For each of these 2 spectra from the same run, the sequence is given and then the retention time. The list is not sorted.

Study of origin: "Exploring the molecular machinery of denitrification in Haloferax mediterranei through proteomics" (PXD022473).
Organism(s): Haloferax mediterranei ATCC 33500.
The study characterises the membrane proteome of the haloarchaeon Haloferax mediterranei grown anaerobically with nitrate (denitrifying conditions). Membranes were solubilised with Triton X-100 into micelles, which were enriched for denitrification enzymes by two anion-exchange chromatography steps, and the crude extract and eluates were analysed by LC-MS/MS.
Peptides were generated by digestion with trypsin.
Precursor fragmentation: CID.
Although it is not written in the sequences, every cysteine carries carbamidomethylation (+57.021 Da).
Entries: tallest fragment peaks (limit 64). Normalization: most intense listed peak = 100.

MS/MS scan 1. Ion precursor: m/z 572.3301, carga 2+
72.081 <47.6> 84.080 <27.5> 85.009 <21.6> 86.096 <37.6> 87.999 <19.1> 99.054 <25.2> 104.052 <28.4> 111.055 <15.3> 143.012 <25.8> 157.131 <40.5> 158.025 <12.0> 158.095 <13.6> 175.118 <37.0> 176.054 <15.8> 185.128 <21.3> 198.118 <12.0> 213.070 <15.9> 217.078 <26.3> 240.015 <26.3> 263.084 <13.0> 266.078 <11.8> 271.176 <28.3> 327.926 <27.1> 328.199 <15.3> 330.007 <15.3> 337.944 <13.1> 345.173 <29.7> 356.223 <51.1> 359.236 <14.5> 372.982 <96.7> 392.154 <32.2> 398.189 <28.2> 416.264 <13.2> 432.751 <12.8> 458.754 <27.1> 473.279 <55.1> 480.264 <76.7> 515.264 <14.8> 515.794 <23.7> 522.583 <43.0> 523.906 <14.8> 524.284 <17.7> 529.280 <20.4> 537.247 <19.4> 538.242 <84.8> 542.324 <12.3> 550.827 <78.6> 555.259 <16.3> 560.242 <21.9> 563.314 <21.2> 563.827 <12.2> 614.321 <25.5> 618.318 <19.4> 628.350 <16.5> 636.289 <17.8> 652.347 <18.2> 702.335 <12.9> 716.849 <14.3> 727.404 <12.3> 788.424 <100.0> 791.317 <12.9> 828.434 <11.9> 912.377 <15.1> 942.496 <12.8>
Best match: IAK[+43.0058]SEVGGALR
Assignment confidence: 90%
Assigned peaks: 72.081 = V immonium; 86.096 = L/I immonium; 157.131 = a2; 158.095 = y1-NH3; 175.118 = y1; 185.128 = b2; 271.176 = y2-NH3; 356.223 = b3; 359.236 = y3; 416.264 = y4; 473.279 = y5; 480.264 = y9²⁺; 515.794 = y10²⁺; 563.314 = precursor-H2O²⁺; 788.424 = y8; 942.496 = y9-NH3
tR = 38.4 min

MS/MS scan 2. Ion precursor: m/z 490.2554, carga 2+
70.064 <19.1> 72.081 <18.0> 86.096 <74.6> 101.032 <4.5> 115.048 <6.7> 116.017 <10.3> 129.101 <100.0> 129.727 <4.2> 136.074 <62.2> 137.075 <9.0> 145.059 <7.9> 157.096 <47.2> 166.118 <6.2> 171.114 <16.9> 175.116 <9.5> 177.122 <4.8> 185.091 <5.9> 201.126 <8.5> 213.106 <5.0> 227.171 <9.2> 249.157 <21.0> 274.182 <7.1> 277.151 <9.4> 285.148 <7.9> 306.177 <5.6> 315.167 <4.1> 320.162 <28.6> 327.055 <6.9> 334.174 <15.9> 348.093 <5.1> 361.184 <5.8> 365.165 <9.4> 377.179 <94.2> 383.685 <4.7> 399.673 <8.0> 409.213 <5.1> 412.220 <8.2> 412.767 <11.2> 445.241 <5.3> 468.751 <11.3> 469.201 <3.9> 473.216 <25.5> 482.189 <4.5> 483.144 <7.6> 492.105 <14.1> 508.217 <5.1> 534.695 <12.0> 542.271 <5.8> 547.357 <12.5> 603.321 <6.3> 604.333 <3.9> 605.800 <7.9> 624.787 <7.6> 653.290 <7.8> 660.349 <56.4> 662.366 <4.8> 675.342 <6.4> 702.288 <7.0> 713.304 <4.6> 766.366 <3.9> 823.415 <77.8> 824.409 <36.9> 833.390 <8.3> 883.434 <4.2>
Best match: [+43.0058]-IYGLPSMR
Assignment confidence: 90%
Assigned peaks: 70.064 = P immonium; 86.096 = L/I immonium; 129.101 = a1; 136.074 = Y immonium; 157.096 = b1; 175.116 = y1; 185.091 = int PS; 320.162 = b2; 334.174 = int YGL; 377.179 = b3; 473.216 = y4-NH3; 603.321 = y5; 660.349 = y6; 823.415 = y7
tR = 74.7 min